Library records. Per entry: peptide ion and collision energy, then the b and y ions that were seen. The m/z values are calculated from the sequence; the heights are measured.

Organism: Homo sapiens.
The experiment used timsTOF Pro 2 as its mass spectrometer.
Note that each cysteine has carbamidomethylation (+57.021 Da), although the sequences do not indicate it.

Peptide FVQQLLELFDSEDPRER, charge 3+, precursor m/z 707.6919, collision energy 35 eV
279.161 54 y4^2
375.203 19 b3
444.712 53 y7^2
460.263 12 y3
503.261 10 b4
557.315 100 y4
575.760 69 y9^2
616.345 10 b5
632.302 55 y10^2
672.342 53 y5
696.823 48 y11^2
753.365 40 y12^2
809.907 28 y13^2
858.472 40 b7
873.936 19 y14^2
888.417 9 y7
937.966 51 y15^2
1118.625 9 b9

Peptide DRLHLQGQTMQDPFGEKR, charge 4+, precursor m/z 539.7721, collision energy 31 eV
272.135 22 b2
303.214 65 y2
367.203 36 y6^2
382.214 21 b6^2
410.725 100 b7^2
424.717 45 y7^2
432.257 24 y3
474.754 41 b8^2
489.278 30 y4
522.278 28 b4
525.278 48 b9^2
635.362 42 b5
636.346 63 y5
712.341 11 b12^2
733.399 55 y6
763.421 8 b6
820.442 21 b7
848.426 37 y7
948.501 9 b8
976.485 24 y8
1208.573 8 y10

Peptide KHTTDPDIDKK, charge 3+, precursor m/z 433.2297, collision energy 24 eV
292.145 81 b5^2
340.672 95 b6^2
358.203 97 y6^2
367.209 36 b3
390.235 81 y3
503.319 66 y4
512.241 100 b9^2
576.288 20 b10^2
583.283 81 b5
585.293 61 y10^2
618.346 16 y5
715.398 36 y6
830.425 34 y7

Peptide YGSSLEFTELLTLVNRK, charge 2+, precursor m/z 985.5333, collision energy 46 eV
417.257 100 y3
516.325 44 y4
730.457 48 y6
784.351 15 b7
1186.715 32 y10
1333.784 95 y11

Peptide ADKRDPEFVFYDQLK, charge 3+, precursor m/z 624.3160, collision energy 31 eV
293.651 73 b5^2
388.255 49 y3
406.698 52 b7^2
407.211 91 y6^2
471.267 14 b4
480.233 90 b8^2
503.282 100 y4
529.767 84 b9^2
586.294 91 b5
603.301 65 b10^2
666.346 15 y5
684.833 44 b11^2
812.390 70 b7
813.414 96 y6
912.483 75 y7
959.458 33 b8
1058.526 32 b9
1059.551 12 y8
1205.595 60 b10

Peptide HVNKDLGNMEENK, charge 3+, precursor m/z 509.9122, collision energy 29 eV
237.135 87 b2
261.156 100 y2
382.666 13 y6^2
390.198 55 y3
467.719 30 y8^2
519.241 89 y4
594.299 33 b5
646.301 54 y11^2
650.281 34 y5
707.383 41 b6
764.324 13 y6
764.405 64 b7
821.346 51 y7
934.430 45 y8
1049.457 36 y9

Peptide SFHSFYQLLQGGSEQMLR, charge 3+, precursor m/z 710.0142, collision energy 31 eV
288.203 28 y2
372.167 6 b3
385.169 32 b6^2
419.243 54 y3
449.198 40 b7^2
503.243 40 y9^2
505.740 100 b8^2
547.302 42 y4
559.785 46 y10^2
562.282 24 b9^2
606.267 38 b5
616.327 13 y11^2
654.822 60 b11^2
676.345 18 y5
680.356 30 y12^2
763.377 49 y6
769.330 6 b6
820.398 29 y7
877.420 60 y8
897.389 89 b7
947.467 17 y16^2
1005.478 44 y9
1010.473 87 b8
1118.562 39 y10
1123.557 33 b9
1251.616 28 b10
1308.637 7 b11
1581.733 15 b14

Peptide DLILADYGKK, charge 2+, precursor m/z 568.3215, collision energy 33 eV
229.118 49 b2
275.208 82 y2
332.229 31 y3
342.202 21 b3
495.293 84 y4
610.320 22 y5
681.357 65 y6
794.441 100 y7
907.525 26 y8

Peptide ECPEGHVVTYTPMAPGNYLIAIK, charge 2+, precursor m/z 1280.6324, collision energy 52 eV
557.402 62 y5
809.325 92 b7
988.583 26 y9
1009.441 26 b9
1273.552 100 b11
1287.713 64 y12
1501.645 62 b13
1551.824 28 y14

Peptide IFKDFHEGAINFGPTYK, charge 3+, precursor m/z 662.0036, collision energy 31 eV
261.160 23 b2
310.176 47 y2
394.708 44 b6^2
459.229 9 b7^2
487.740 82 b8^2
504.282 36 b4
508.277 43 y4
523.259 52 b9^2
565.298 100 y5
579.801 37 b10^2
636.822 69 b11^2
667.330 53 y12^2
710.356 49 b12^2
712.366 70 y6
738.867 36 b13^2
740.865 21 y13^2
788.409 94 b6
798.378 42 y14^2
826.409 47 y7
837.917 57 b15^2
862.426 48 y15^2
919.449 10 b16^2
935.960 70 y16^2
939.493 30 y8
1010.531 10 y9
1045.510 45 b9
1067.552 34 y10
1158.594 25 b10
1196.595 65 y11
1272.637 35 b11
1333.654 41 y12
1480.722 20 y13

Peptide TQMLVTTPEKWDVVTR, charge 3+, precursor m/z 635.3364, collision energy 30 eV
361.154 100 b3
375.235 29 y3
474.303 70 y4
565.300 84 b10^2
589.330 43 y5
615.828 46 y10^2
666.351 21 y11^2
772.428 59 y13^2
837.948 46 y14^2
1129.592 43 b10

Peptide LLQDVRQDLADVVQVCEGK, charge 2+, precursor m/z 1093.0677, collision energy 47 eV
493.208 100 y4
592.276 52 y5
720.334 40 y6
819.403 44 y7
1104.535 50 y10
1152.637 24 b10
1217.620 66 y11
1267.664 44 b11
1465.801 52 b13
1593.859 22 b14